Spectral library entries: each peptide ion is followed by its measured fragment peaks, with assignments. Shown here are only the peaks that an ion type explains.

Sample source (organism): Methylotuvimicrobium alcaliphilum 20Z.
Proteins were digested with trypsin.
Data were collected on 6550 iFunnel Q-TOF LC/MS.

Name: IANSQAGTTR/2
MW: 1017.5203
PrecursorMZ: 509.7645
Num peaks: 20
86.096 100 immonium L/I
101.071 7 immonium Q
157.133 62 a2
185.128 44 b2
271.173 7 a3
299.169 12 b3
377.213 7 y3
386.203 8 b4
408.698 16 y8-H2O 2+
417.706 19 y8 2+
434.235 22 y4
453.221 7 y9 2+
500.760 27 prec-H2O 2+
505.274 27 y5
585.298 11 b6
633.328 26 y6
720.360 27 y7
834.401 38 y8
888.410 8 y9-NH3
905.439 21 y9
Conf.: high

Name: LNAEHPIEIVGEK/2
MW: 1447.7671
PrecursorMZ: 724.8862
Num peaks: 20
86.096 54 immonium L/I
110.070 76 immonium H
129.101 26 y1-H2O
228.132 82 b2
299.170 49 b3
333.175 84 y3
340.184 51 int PIE
432.242 21 y4
442.760 23 y8 2+
453.270 31 int PIEI
537.276 74 a5
565.273 100 b5
575.804 21 y10 2+
578.305 22 b11-H2O 2+
668.352 47 y12 2+
716.387 24 prec-NH3 2+
884.503 85 y8
904.449 25 b8
1021.571 58 y9
1221.653 28 y11
Conf.: high